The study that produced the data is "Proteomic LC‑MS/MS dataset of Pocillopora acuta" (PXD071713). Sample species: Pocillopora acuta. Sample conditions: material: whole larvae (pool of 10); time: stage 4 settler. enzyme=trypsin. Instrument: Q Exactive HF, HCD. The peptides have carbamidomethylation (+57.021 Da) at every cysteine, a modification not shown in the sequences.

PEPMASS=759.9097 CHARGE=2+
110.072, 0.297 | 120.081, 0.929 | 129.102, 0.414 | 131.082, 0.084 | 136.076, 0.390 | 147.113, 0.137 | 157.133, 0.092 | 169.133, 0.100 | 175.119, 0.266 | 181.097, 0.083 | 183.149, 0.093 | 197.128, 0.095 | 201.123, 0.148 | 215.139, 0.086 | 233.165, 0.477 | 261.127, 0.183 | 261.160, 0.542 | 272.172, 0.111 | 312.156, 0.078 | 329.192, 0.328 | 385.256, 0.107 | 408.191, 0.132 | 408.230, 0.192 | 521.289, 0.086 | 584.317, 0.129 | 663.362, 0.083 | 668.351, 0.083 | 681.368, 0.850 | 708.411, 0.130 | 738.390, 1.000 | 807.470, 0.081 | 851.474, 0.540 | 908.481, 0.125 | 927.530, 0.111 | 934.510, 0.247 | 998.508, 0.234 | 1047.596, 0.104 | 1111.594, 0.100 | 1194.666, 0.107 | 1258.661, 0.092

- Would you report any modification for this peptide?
  Yes, the peptide carries oxidation on M5.

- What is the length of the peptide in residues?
  The peptide has 14 residues.

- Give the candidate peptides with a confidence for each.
  1. FIFLM(ox)LGPPGTPGR (prob. 99%)

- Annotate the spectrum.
  120.081 Imm-F, 175.119 y1, 233.165 a2, 261.127 internal LM(ox), 261.160 b2, 329.192 y3, 408.230 b3, 584.317 y6, 663.362 y7-H2O, 668.351 b5, 681.368 y7, 738.390 y8, 851.474 y9, 934.510 y10-CH4SO, 998.508 y10, 1047.596 y11-CH4SO, 1111.594 y11, 1194.666 y12-CH4SO, 1258.661 y12

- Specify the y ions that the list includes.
  y1, y3, y6, y7, y8, y9, y10, y11 and y12.